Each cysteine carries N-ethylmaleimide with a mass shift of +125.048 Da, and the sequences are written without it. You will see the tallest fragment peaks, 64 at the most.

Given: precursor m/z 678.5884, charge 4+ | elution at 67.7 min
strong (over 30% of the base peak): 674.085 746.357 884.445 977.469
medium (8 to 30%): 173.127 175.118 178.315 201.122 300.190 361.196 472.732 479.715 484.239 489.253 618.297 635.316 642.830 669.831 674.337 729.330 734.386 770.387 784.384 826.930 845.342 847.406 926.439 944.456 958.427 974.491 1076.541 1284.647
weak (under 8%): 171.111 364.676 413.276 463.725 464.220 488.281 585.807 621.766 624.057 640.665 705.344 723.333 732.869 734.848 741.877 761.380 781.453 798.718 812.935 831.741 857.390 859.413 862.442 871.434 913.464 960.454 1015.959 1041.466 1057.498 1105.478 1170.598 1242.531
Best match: SIVLLHACAHNPTGIDPTQEQWR, probability 0.99
Chemical formula: C119H183N35O36S
Calculated mass: 2710.3286 Da
Share of listed intensity explained: 67%
Order not shown by the fragments: S1-I2, H6-H10, P12-T13
Ion assignments: 171.111: int GI | 173.127: a(2) | 175.118: y(1) | 201.122: b(2) | 300.190: b(3) | 361.196: y(2) | 364.676: y(5)-H2O++ | 413.276: b(4) | 463.725: y(7)-H2O++ | 464.220: y(7)-NH3++ | 472.732: y(7)++ | 484.239: int PTGID | 489.253: y(3) | 585.807: b(10)++ | 618.297: y(4) | 642.830: b(11)++ | 674.085: prec-H2O++++ | 674.337: prec-NH3++++ | 705.344: y(12)-H2O++ | 729.330: y(18)+++ | 732.869: b(13)-H2O++ | 741.877: b(13)++ | 746.357: y(5) | 761.380: b(14)-H2O++ | 770.387: b(14)++ | 784.384: b(21)+++ | 826.930: b(15)++ | 847.406: y(6) | 884.445: b(16)++ | 926.439: y(7)-H2O | 944.456: y(7) | 974.491: b(18)-H2O++ | 1015.959: y(17)-H2O++ | 1041.466: y(8)-H2O | 1170.598: b(10) | 1284.647: b(11)
Probably mixed in: GHYTEGAELVDQVM(+15.99)DVVR/3 at m/z 678.66, with 488.281: y(4) | 635.316: y(5) | 734.386: y(6) | 845.342: b(8) | 862.442: y(7) | 958.427: b(9) | 977.469: y(8) | 1057.498: b(10) | 1076.541: y(9)

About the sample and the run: The study covers Yarrowia lipolytica and Rhodotorula toruloides. Recorded for this sample: strain: IFO0880; material: cells; method: label-free data-dependent acquisition, Orbitrap Fusion Lumos. Proteins were subjected to digestion with trypsin. Spectra were acquired by HCD fragmentation.